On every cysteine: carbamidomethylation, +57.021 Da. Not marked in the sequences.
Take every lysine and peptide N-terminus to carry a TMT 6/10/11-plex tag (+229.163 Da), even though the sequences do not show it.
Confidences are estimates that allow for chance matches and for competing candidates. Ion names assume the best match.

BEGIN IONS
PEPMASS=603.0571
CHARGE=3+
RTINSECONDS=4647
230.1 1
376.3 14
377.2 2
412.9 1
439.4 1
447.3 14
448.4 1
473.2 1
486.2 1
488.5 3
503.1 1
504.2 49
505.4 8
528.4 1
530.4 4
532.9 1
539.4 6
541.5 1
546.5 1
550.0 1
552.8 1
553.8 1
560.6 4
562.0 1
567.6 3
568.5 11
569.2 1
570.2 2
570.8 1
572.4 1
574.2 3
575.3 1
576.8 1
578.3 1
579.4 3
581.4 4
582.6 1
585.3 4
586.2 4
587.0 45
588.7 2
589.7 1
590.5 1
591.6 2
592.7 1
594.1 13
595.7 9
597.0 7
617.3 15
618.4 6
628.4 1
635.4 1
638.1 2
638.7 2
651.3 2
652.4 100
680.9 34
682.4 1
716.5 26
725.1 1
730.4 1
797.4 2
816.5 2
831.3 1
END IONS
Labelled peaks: 376.3 y1; 447.3 y2; 504.2 y3; 617.3 y4; 539.4 b8 2+; 595.7 b9 2+; 652.4 b10 2+; 680.9 b11 2+; 716.5 b12 2+; 530.4 b8-H2O 2+; 587.0 b9-H2O 2+; 377.2 y1 isotope; 448.4 y2 isotope; 618.4 y4 isotope
Assignment: VGHQLIVTILGAK
Estimated probability: 0.99
Could also be: n/a
Mods: only the fixed ones
Chemical formula: C78[13C]8H149N19[15N]2O20
Precursor mass error: -0.1 ppm
Explained intensity: 73%
Bond coverage: 5 of 12
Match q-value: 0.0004
Source protein: Regulating synaptic membrane exocytosis protein 2 (Rims2, Q9EQZ7)
Species: Mus musculus
Order taken from the database: V1-T8

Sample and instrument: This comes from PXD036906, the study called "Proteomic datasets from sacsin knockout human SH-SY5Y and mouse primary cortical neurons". Species: Mus musculus. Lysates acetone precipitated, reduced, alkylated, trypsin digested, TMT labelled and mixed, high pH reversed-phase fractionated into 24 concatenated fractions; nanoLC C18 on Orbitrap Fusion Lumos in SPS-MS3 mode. Digestion enzyme: trypsin. Fragmented using CID. The fragment scans are low resolution (about ±0.5 m/z).